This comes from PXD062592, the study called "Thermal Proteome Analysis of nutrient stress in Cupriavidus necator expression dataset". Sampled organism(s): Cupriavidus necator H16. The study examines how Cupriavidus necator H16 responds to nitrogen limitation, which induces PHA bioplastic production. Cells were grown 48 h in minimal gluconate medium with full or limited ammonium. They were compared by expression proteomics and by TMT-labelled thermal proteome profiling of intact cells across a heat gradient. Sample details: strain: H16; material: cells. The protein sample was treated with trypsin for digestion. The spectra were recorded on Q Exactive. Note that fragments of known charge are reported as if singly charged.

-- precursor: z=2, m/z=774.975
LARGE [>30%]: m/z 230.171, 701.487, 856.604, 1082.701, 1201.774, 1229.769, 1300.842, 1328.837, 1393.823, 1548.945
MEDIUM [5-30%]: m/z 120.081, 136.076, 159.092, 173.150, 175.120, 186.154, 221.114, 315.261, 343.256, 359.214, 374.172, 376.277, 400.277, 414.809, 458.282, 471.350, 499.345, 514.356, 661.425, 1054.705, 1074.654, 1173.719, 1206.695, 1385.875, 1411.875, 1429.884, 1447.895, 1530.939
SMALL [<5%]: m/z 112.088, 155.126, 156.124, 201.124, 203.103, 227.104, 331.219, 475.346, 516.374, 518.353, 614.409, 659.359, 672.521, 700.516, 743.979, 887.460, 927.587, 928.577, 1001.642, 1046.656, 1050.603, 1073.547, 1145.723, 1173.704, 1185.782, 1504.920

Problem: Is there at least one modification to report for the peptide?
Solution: Yes. The peptide carries the following: a TMT 6/10/11-plex tag on the N-terminus and a TMT 6/10/11-plex tag on K4.

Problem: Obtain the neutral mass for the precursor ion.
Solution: 1547.935 Da; that is (m/z − 1.00728) times 2.

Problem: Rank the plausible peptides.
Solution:
  [TMT6plex]-LGVK[TMT6plex]PEFVTT - 99%

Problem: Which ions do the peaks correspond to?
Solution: 221.11 y2, 1050.60 y7, 1206.70 y9, 343.26 b1, 400.28 b2, 499.35 b3, 856.60 b4, 1082.70 b6, 1229.77 b7, 1328.84 b8, 1429.88 b9, 203.10 y2-H2O, 1411.88 b9-H2O, 315.26 a1, 471.35 a3, 1054.71 a6, 1201.77 a7, 1300.84 a8, 1548.95 p, 374.17 PEF internal, 514.36 GVK[TMT6plex] internal, 120.08 imm F, 230.17 whole tag

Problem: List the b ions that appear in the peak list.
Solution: b1, b2, b3, b4, b6, b7, b8 and b9.

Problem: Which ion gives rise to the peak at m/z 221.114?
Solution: The peak at m/z 221.114 is y2: the last 2 residues (TT), charge 1+.

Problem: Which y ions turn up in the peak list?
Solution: y2, y7 and y9.

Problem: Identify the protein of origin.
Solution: ABC-type transporter, periplasmic component: PAAT family (H16_A0772, Q0KDK2), residues 78 to 87.